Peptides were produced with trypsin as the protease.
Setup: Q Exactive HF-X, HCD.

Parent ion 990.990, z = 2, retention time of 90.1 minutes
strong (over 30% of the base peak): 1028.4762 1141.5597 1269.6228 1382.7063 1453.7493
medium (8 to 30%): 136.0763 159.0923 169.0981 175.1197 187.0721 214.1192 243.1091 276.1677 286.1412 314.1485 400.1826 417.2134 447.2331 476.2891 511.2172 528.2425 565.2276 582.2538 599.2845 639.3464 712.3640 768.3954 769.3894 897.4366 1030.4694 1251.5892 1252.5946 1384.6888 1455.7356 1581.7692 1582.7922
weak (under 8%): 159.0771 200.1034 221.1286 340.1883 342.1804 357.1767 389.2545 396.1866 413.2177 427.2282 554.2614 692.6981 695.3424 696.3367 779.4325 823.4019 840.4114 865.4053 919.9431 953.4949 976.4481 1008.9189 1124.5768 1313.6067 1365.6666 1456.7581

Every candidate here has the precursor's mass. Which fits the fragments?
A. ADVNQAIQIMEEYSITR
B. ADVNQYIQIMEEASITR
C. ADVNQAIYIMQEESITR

A
Matches among the b and y ions: 20 for A, 10 for B and 14 for C.

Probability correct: 0.99
Annotated peaks:
* 1269.6228 = y10
* 1028.4762 = y8
* 1382.7063 = y11
* 1141.5597 = y9
* 1453.7493 = y12
* 897.4366 = y7
* 599.2845 = b6
* 243.1091 = internal NQ
* 528.2425 = b5
* 582.2538 = b6-NH3
* 1252.5946 = y10-NH3
* 314.1485 = internal NQA
* 768.3954 = y6
* 476.2891 = y4
* 511.2172 = b5-NH3
* 276.1677 = y2
* 214.1192 = internal VN
* 639.3464 = y5
* 400.1826 = b4
* 712.3640 = b7
* 175.1197 = y1
* 286.1412 = b3
* 187.0721 = b2
* 1251.5892 = y10-H2O
* 136.0763 = Imm-Y
* 200.1034 = internal QA
* 695.3424 = b7-NH3
* 413.2177 = internal VNQA
* 159.0771 = a2
* 342.1804 = internal VNQ
* 840.4114 = b8
* 427.2282 = internal NQAI
* 389.2545 = y3
* 953.4949 = b9
* 823.4019 = b8-NH3
* 1365.6666 = y11-NH3